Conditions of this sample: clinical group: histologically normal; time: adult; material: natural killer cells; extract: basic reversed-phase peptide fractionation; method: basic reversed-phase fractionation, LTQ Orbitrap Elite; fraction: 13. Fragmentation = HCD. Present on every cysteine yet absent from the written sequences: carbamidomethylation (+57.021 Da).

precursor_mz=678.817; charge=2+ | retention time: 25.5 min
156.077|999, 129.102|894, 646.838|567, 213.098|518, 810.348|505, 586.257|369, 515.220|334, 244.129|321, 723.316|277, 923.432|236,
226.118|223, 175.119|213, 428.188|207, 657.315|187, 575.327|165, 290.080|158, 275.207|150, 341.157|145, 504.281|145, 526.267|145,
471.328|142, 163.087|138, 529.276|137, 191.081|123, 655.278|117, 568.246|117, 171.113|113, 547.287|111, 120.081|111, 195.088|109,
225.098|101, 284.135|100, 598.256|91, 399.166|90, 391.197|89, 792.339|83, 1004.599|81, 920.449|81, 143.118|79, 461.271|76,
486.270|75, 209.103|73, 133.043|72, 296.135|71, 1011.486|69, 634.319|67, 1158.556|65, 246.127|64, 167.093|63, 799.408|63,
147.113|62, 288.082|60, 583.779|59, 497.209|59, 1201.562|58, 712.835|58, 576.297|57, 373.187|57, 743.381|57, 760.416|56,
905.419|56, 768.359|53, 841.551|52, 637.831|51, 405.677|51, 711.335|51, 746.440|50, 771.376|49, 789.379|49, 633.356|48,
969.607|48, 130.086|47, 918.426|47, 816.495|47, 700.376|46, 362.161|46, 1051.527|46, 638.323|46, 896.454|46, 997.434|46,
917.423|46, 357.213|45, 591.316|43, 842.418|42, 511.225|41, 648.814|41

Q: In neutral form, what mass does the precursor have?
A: The neutral mass is 1355.619 Da, from (m/z − 1.00728) × 2.

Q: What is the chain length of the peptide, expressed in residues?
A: 13 residues long.

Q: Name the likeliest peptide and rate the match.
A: [+43.0058]-FDKLSHASSGAGH
P(correct): 99%

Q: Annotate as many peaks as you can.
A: y1+ +H 156.08 | y2+ +G 213.10 | y3+ +A 284.14 | y4+ +G 341.16 | y5+ +S 428.19 | y6+ +S 515.22 | y7+ +A 586.26 | y8+ +H 723.32 | y8++ 362.16 | y9+ +S 810.35 | y9++ 405.68 | y10+ +L 923.43 | y11+ +K 1051.53 | y11++ 526.27 | y12++ +D 583.78 | b1+ +[+43.0058]-F 191.08 | b4+ +DKL 547.29 | b5+ +S 634.32 | b6+ +H 771.38 | b7+ +A 842.42 | b12+ 1201.56 | y2-H2O+ 195.09 | y6-H2O+ 497.21 | y7-H2O+ 568.25 | y9-H2O+ 792.34 | y10-H2O+ 905.42 | b4-H2O+ 529.28 | a1+ 163.09 | a6+ 743.38 | internal HA 209.10 | internal SH 225.10 | internal DK 244.13 | internal SHA 296.14 | internal DKL 357.21 | immonium F 120.08

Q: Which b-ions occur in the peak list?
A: b1, b4, b5, b6, b7 and b12.

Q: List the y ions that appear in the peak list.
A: y1, y2, y3, y4, y5, y6, y7, y8, y9, y10, y11 and y12.

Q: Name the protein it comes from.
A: Rap1 GTPase-activating protein 2 (RAP1GAP2, Q684P5), residues 718 to 730.